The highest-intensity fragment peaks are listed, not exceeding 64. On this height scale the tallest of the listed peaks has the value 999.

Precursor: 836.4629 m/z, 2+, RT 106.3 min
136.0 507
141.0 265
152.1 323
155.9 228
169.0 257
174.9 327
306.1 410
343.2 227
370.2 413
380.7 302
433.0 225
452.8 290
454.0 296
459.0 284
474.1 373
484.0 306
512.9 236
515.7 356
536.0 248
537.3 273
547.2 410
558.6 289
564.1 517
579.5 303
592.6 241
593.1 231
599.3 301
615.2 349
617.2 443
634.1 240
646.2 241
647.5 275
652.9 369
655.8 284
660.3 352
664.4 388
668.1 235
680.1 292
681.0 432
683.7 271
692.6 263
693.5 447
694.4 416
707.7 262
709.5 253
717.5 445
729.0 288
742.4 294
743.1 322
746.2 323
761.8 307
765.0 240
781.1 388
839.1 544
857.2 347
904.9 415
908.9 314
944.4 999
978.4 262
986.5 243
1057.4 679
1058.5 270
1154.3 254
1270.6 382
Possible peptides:
1. AAYPVLLSNGNLVGQR 99%
Share of listed intensity explained: 24%
Cleavages seen: 8 of 15
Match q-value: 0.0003
Protein: Aminopeptidase N (pepN, Q0KCX9)
Order not fixed by the main ion series: A1-Y3, P4-L6, N11-L12, V13-Q15
Peak labels:
174.9: y1+
459.0: y4+
743.1: y7+
857.2: y8+
944.4: y9+
1057.4: y10+
683.7: y13++
306.1: b3+
615.2: b6+
986.5: b10+
668.1: y6-H2O+
136.0: immonium Y
1058.5: y10+ iso1

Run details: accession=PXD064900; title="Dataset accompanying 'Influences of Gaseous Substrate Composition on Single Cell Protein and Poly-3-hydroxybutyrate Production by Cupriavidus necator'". Sampled organism(s): Cupriavidus necator H16. Recorded for this sample: strain: H16 (ATCC 17699); material: cell pellet; medium: defined minimal medium DSM 55 modified. Digestion: trypsin. Instrument used: Orbitrap Fusion Lumos. Fragments were measured at unit resolution, so match them within 0.5 m/z.